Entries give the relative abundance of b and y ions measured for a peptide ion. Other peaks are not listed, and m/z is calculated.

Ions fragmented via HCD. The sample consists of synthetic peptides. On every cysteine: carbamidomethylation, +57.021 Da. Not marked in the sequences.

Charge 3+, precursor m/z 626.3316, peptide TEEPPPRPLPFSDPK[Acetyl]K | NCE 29
147.113;4 y1
231.098;35 b2
317.218;2 y2
360.140;8 b3
414.271;31 y3
430.729;3 y7^2+
529.298;2 y4
616.330;4 y5
662.375;8 y11^2+
710.901;28 y12^2+
759.427;100 y13^2+
763.398;3 y6
823.949;18 y14^2+
860.451;5 y7
1017.536;1 b9
1323.742;1 y11

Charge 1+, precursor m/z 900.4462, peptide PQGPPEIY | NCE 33
182.081;4 y1
226.119;12 b2
283.140;18 b3
295.165;4 y2
380.193;12 b4
477.246;5 b5
521.261;18 y4
606.288;35 b6
618.313;100 y5
675.335;17 y6
719.372;21 b7
803.393;2 y7

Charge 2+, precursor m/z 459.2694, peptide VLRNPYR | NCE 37
175.119;100 y1
213.160;15 b2
242.156;5 b4^2+
290.682;4 b5^2+
338.182;4 y2
353.193;10 y5^2+
369.261;24 b3
409.735;11 y6^2+
435.235;39 y3
483.304;60 b4
549.278;47 y4
580.357;5 b5
705.379;3 y5
743.420;19 b6

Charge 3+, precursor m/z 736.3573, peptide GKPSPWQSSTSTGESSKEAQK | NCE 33
147.113;23 y1
186.124;39 b2
346.208;13 y3
389.209;16 y7^2+
482.241;23 y9^2+
532.765;25 y10^2+
713.836;14 y14^2+
777.410;29 y7
777.866;13 y15^2+
870.905;25 y16^2+
919.432;100 y17^2+
962.948;28 y18^2+
963.474;52 y9
1011.474;62 y19^2+
1064.522;25 y10
1151.554;17 y11
1252.602;13 y12
1426.666;20 y14